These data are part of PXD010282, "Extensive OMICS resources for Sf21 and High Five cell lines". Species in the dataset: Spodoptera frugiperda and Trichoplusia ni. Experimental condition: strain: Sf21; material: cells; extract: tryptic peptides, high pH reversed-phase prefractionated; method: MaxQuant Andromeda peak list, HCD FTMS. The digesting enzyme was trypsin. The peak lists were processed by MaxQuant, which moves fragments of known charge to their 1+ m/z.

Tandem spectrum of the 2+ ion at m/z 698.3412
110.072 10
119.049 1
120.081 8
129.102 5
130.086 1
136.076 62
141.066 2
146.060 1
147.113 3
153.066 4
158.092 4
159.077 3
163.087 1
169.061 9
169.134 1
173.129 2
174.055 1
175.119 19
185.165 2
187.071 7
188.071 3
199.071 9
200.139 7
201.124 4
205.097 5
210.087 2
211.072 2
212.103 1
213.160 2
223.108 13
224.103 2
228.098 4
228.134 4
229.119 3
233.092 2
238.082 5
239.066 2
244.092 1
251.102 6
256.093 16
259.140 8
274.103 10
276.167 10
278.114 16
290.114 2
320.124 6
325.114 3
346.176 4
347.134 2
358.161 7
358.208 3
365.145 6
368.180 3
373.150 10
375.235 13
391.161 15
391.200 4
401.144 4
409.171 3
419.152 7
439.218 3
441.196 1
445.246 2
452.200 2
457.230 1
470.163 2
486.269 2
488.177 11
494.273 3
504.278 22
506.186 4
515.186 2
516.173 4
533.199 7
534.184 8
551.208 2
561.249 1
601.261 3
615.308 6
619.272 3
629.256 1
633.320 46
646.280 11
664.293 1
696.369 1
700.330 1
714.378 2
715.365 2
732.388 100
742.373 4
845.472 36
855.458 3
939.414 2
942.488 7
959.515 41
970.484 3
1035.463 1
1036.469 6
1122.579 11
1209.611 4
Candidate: EGSYNIVEEVTR (99%)
Mods: none
Elemental formula: C59H94N16O23
Calculated mass: 1394.6678 Da
Cleavages seen: 10 of 11
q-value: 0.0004
Order not fixed by the main ion series: E1-G2
Peak labels: 136.076 is imm(Y), 158.092 is y1-NH3, 159.077 is a2, 169.061 is b2-H2O, 173.129 is VT-CO internal, 175.119 is y1, 185.165 is IV-CO internal, 187.071 is b2, 200.139 is NI-CO internal, 201.124 is VT internal, 213.160 is IV internal, 223.108 is SY-CO internal, 228.134 is NI internal, 229.119 is VE internal, 233.092 is SY-H2O internal, 251.102 is SY internal, 256.093 is b3-H2O, 259.140 is y2-NH3, 274.103 is b3, 276.167 is y2, 278.114 is YN internal, 347.134 is SYN-H2O internal, 358.161 is VEE internal, 358.208 is y3-NH3, 365.145 is SYN internal, 375.235 is y3, 391.200 is YNI internal, 419.152 is b4-H2O, 457.230 is VEEV internal, 486.269 is y4-H2O, 504.278 is y4, 533.199 is b5-H2O, 534.184 is b5-NH3, 551.208 is b5, 615.308 is y5-H2O, 633.320 is y5, 646.280 is b6-H2O, 664.293 is b6, 714.378 is y6-H2O, 715.365 is y6-NH3, 732.388 is y6, 845.472 is y7, 942.488 is y8-NH3, 959.515 is y8, 1122.579 is y9, 1209.611 is y10